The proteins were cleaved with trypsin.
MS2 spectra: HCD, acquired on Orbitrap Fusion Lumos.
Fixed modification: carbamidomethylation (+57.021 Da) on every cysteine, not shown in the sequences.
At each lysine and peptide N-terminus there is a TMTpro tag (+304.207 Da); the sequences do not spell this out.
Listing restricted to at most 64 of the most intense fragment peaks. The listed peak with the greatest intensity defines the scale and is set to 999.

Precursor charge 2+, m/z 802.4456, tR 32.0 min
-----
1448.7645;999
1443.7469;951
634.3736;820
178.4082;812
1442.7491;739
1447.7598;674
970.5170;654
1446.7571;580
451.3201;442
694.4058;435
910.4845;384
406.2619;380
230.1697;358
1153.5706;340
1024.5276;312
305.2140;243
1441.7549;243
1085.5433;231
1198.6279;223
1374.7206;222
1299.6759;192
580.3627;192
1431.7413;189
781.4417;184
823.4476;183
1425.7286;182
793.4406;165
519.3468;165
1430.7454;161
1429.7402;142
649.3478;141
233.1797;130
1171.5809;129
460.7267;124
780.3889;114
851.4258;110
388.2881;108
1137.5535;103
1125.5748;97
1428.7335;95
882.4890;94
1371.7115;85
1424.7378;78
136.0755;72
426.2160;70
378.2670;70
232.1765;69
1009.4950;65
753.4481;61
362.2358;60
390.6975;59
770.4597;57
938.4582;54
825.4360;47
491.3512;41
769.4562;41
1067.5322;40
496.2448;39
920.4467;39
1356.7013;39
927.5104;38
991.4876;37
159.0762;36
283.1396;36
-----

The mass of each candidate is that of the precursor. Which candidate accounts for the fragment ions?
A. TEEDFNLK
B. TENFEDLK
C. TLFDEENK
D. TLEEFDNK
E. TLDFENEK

E, sequence TLDFENEK. Matched b and y ions per candidate: 4 for A, 5 for B, 11 for C, 6 for D and 14 for E.

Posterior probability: 99%
Interpreted peaks: cleaved tag 305.2140, a1 378.2670, b1 406.2619, y1 451.3201, a2 491.3512, b2 519.3468, y2 580.3627, b3 634.3736, y3 694.4058, a4 753.4481, b4 781.4417, precursor-18^2+ 793.4406, y4 823.4476, a5 882.4890, b5 910.4845, y5 970.5170, b6 1024.5276, y6-18 1067.5322, y6 1085.5433, a7 1125.5748, b7 1153.5706, y7 1198.6279